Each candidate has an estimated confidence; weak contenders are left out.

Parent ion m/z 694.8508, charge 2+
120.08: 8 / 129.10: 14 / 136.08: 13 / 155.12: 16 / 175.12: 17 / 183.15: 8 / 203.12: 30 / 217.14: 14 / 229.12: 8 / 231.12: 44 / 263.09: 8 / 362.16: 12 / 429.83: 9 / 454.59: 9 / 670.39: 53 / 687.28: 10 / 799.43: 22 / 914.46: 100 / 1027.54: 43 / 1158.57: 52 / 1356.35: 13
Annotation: 175.12 is y1, 670.39 is y6, 799.43 is y7, 914.46 is y8, 1027.54 is y9, 1158.57 is y10, 231.12 is b2, 362.16 is b3, 203.12 is a2, 229.12 is int ID, 263.09 is int MM
Rank 1: VMMIDEPAVLDR, firm, 99%
Modifications: none | Monoisotopic mass: 1387.6840 Da | Precursor error: +2.2 ppm | Cleavages seen: 6 of 11 | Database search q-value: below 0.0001 | Observed mass: 1387.687 Da

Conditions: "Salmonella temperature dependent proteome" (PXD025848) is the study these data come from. Source species: Salmonella enterica subsp. enterica serovar Typhimurium str. 14028S. Late-log cells lysed in 9.3 M urea; DTT reduction, iodoacetamide alkylation, LysC/trypsin digestion; nano-LC on PepMap C18 (50 cm, 180 min gradient) with Q Exactive Plus, data-dependent MS/MS, label-free quantification. Recorded for this sample: strain: 14028s (NCTC 12023); genotype: wild type; material: whole cell lysate; treatment: growth temperature 20 °C; medium: LB medium. Proteolysis was carried out with trypsin.